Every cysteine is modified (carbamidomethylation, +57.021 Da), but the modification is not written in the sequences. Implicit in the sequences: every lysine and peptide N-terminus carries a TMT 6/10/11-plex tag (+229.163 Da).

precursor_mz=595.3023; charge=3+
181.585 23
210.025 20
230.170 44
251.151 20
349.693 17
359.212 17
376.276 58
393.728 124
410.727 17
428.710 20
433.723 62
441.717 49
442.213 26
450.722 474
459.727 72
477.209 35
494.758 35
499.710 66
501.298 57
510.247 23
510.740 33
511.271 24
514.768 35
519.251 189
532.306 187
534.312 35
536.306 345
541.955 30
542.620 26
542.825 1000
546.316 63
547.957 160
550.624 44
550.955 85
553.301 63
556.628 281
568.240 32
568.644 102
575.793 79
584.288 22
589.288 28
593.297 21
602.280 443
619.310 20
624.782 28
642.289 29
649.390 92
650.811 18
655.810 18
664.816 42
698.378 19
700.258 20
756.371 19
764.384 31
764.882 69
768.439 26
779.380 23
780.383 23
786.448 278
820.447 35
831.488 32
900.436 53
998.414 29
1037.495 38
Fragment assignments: y1 +K 376.276, y5 831.488, y7^2 +PR 542.825, b1 +E 359.212, b3 +CT(+79.97) 700.258, b5^2 +PR 477.209, y7-NH3^2 534.312, b3-H3PO4 602.280, whole tag 230.170
Sequence: ECT(+79.97)PRNNINK [98%]
Chemical formula: C65[13C]8H125N20[15N]2O25PS
Theoretical neutral mass: 1782.8854 Da
Explained intensity: 30%
Backbone bonds with an ion: 4 of 9
From protein: non-specific serine/threonine protein kinase (PF3D7_0302100, O77306)
Position in protein: 1199-1208
Organism: Plasmodium falciparum
Neutral mass: 1782.885 Da

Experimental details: Origin (species): Plasmodium falciparum 3D7. The peptides result from digestion with trypsin. Acquired on Orbitrap Eclipse with CID.